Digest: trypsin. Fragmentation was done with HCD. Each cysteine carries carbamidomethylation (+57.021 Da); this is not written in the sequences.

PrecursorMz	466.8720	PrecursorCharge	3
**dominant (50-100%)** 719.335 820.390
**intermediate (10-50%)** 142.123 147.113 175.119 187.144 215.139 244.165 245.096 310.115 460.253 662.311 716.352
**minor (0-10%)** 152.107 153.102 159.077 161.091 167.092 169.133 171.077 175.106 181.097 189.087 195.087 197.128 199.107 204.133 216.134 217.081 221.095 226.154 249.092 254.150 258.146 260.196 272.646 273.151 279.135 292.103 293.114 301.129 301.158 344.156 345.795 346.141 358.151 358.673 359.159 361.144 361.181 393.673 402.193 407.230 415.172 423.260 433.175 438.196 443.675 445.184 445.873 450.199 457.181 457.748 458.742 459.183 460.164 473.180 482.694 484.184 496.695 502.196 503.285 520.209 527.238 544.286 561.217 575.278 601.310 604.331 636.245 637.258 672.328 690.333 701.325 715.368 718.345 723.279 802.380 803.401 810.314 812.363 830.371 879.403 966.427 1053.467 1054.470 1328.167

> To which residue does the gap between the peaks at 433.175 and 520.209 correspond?
Measured gap 87.034 versus residue mass 87.032: a match to serine (S).

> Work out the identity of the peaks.
y1 +K at 147.11 | y2 +P at 244.17 | y3 +Y at 407.23 | y4 +H at 544.29 | y4^2 at 272.65 | y5 +G at 601.31 | y5^2 at 301.16 | y6^2 +D at 358.67 | y7 +Y at 879.40 | y8 +S at 966.43 | y9 +S at 1053.47 | y9^2 at 527.24 | b2 +PM[+15.9949] at 245.10 | b3 +T at 346.14 | b4 +S at 433.18 | b5 +S at 520.21 | b9^2 at 496.70 | y2-18 at 226.15 | b2-64 at 181.10 | b4-18 at 415.17 | b5-18 at 502.20

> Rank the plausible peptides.
PM[+15.9949]TSSYDGHYPK (99%)

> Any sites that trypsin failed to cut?
Zero.

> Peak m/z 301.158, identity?
m/z: 301.158 | Ion: y5^2 | Description: the last 5 residues (GHYPK), charge 2+

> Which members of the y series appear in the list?
y1, y2, y3, y4, y5, y6, y7, y8 and y9.

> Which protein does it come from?
ATP-dependent RNA helicase (rhlB, Q6MHS8, Bdellovibrio bacteriovorus), residues 402 to 413.